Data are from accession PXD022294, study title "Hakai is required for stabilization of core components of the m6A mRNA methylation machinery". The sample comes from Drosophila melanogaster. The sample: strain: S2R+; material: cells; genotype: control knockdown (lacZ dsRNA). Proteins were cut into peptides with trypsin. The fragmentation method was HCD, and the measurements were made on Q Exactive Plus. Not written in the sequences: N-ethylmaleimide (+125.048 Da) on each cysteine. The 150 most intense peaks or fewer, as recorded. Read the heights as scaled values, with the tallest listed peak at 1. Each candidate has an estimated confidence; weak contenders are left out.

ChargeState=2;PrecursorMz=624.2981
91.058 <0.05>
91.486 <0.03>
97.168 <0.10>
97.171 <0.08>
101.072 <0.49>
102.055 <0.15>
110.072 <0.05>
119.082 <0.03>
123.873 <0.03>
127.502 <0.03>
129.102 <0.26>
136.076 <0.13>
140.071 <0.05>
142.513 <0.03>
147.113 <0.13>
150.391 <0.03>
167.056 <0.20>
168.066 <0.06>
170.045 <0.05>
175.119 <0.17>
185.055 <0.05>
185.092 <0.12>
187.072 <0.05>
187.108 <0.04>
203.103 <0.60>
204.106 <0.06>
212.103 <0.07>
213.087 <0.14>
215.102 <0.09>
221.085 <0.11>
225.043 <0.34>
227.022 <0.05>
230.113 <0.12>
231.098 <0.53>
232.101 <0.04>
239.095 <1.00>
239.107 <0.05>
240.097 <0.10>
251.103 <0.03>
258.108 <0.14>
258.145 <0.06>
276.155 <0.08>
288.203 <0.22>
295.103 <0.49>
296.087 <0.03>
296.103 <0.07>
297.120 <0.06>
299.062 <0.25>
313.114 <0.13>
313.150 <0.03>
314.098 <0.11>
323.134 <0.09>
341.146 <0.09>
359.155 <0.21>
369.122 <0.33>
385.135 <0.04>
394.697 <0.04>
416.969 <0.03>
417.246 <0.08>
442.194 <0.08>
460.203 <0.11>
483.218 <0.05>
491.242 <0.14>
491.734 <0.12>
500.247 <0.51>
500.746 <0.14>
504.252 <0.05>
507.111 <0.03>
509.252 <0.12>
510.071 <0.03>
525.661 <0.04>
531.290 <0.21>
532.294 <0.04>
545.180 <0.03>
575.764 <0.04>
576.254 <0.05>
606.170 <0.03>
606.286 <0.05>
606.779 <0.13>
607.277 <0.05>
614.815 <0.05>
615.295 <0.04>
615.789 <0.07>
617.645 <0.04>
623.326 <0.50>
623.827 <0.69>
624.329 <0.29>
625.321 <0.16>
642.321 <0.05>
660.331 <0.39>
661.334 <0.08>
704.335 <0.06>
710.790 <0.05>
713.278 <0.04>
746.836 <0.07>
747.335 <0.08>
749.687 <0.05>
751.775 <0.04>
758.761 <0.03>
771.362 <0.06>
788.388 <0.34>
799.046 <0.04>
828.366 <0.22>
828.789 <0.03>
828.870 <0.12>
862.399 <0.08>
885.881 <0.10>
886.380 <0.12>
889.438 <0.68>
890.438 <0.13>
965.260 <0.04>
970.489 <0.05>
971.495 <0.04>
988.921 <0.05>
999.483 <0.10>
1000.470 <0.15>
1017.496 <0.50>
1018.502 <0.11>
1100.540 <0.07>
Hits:
  TEQTQENELR, 0.99
Molecular formula: C49H82N16O22 | Theoretical neutral mass: 1246.5790 Da | Precursor mass error: +2.2 ppm | Matched intensity: 44% | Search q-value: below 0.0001 | Order taken from the database: T1-E2
Peak labels: 889.438 y7, 203.103 a2, 231.098 b2, 500.247 y8-H2O++, 1017.496 y8, 101.072 immonium Q, 660.331 y5, 788.388 y6, 288.203 y2, 531.290 y4, 359.155 b3, 175.119 y1, 102.055 immonium E, 1000.470 y8-NH3, 213.087 b2-H2O, 258.108 internal EQ, 500.746 y8-H2O++ isotope, 890.438 y7 isotope, 509.252 y8++, 230.113 internal QT, 1018.502 y8 isotope, 460.203 b4, 999.483 y8-H2O, 240.097 internal EQ-H2O, 341.146 b3-H2O, 417.246 y3, 442.194 b4-H2O, 661.334 y5 isotope, 615.789 p-NH3++, 212.103 internal QT-H2O, 204.106 a2 isotope, 771.362 y6-NH3, 642.321 y5-H2O, 615.295 p-H2O++, 232.101 b2 isotope, 532.294 y4 isotope, 394.697 y6++